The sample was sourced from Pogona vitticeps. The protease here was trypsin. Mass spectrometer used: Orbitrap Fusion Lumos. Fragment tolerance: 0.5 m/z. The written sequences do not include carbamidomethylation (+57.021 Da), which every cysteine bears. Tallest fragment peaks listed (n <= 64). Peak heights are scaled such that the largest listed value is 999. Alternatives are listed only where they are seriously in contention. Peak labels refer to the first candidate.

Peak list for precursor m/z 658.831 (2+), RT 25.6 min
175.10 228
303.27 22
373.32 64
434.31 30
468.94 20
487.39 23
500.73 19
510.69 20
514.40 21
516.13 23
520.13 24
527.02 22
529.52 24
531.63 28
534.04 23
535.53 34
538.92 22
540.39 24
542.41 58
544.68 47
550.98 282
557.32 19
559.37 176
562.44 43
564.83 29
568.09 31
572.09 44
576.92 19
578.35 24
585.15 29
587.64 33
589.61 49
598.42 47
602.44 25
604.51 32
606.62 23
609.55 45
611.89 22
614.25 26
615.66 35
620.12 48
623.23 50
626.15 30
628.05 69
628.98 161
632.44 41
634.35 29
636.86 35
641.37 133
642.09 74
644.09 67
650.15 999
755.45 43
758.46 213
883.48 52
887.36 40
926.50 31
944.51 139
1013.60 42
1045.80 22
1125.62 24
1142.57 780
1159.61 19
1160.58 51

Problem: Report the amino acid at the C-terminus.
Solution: R = arginine.

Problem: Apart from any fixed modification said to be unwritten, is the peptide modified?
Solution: No, none to report.

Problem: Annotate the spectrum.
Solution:
y1	175.10
y4	434.31
y5	562.44
y7	758.46
y9	944.51
y10++	550.98
b3	373.32
b5	559.37
b7	755.45
b8	883.48
b11	1142.57
y9-H2O	926.50
b11-NH3	1125.62
precursor-H2O++	650.15

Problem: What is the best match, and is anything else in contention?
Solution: SERGEPVKSGDR 99%

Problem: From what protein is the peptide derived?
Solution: Microtubule-associated protein (LOC110082048, A0ABM5GRP7), residues 375 to 386.

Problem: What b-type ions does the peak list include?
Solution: b3, b5, b7, b8 and b11.

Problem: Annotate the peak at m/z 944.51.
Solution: Peak at m/z 944.51, assigned y9: the last 9 residues (GEPVKSGDR), charge 1+.